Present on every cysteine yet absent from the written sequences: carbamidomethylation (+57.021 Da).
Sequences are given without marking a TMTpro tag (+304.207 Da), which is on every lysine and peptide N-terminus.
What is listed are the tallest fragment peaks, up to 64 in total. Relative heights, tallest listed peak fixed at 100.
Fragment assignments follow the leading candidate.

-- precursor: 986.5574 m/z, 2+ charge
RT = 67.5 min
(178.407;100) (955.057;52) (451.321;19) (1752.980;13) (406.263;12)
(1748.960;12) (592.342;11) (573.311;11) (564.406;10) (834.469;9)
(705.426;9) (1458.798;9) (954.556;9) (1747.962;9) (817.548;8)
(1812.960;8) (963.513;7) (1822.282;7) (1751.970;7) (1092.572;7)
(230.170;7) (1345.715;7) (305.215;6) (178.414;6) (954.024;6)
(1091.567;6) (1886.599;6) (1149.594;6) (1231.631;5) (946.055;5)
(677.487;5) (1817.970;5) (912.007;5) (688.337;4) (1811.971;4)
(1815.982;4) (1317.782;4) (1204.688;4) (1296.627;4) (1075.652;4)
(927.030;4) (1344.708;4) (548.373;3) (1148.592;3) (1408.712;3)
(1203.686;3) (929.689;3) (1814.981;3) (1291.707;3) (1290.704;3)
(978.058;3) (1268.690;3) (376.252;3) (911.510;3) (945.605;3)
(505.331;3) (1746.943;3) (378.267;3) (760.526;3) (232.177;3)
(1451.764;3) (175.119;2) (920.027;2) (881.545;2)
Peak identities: 451.321 is y1 +K, 564.406 is y2 +L, 677.487 is y3 +I, 881.545 is y5 +GM(ox), 406.263 is b1 +T, 592.342 is b2 +W, 705.426 is b3 +L, 834.469 is b4 +E, 963.513 is b5 +E, 1091.567 is b6 +Q, 1148.592 is b7 +G, 1408.712 is b9 +M(ox)I, 760.526 is y4-CH4SO, 817.548 is y5-CH4SO, 945.605 is y6-CH4SO, 1203.686 is y8-CH4SO, 1231.631 is b8-CH4SO, 1344.708 is b9-CH4SO, 378.267 is a1, 954.556 is precursor-CH4SO²⁺, 305.215 is cleaved tag, 1092.572 is b6 iso1, 1204.688 is y8-CH4SO iso1
Possible sequences:
- TWLEEQGM(ox)ILK	very strong, 99%
Modified residues: oxidation on M8
Elemental formula: C77[13C]14H148N16[15N]4O25S
Precursor error: +0.3 ppm
Bond coverage: 10 of 10
Protein: DNA ligase 1 (LIG1, P18858)

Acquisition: Species: Homo sapiens. Digested with trypsin. Which instrument and fragmentation? Orbitrap Fusion Lumos and HCD.